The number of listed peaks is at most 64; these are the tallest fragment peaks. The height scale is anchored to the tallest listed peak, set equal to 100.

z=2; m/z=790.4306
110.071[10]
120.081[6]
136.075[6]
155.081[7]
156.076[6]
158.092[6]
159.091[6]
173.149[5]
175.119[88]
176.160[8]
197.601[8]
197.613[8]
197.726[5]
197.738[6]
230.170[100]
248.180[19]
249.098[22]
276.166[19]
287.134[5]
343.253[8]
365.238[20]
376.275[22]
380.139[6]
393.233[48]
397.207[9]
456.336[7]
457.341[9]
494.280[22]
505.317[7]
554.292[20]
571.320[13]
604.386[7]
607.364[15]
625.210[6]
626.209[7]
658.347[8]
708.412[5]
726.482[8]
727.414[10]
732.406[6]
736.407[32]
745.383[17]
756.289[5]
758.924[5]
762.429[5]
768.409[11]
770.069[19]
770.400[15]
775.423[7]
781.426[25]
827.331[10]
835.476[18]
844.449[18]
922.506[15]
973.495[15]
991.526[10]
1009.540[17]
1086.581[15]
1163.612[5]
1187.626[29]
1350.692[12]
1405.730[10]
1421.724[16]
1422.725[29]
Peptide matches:
1. (+229.16)-YTLEVSSPGLER, probability 99%
Modified residues: a TMT 6/10/11-plex tag on the N-terminus; Theoretical neutral mass: 1578.8456 Da; Mass error: +0.6 ppm; Matched intensity: 62%; Backbone bonds with an ion: 9 of 11; Species: Oceanidesulfovibrio marinus; Measured neutral mass: 1578.847 Da; Stretches of unproven order: P8-G9, L10-E11
Explained peaks:
136.08 imm Y
155.08 internal-PG
158.09 y1-NH3
175.12 y1
230.17 cleaved tag
287.13 y2-NH3
365.24 a1
393.23 b1
397.21 internal-PGLE
494.28 b2
554.29 y5-NH3
571.32 y5
607.36 b3
658.35 y6
708.41 a4
736.41 b4
745.38 y7
781.43 precursor-H2O++
835.48 b5
844.45 y8
922.51 b6
973.50 y9
991.53 b7-H2O
1009.54 b7
1086.58 y10
1163.61 b9
1187.63 y11
1405.73 b11

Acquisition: Source organism: Oceanidesulfovibrio marinus. Conditions of this sample: run type: fraction series; strain: CS1; material: cells. The sample was digested using trypsin. For these measurements the instrument was Q Exactive Plus and fragmentation was done by HCD.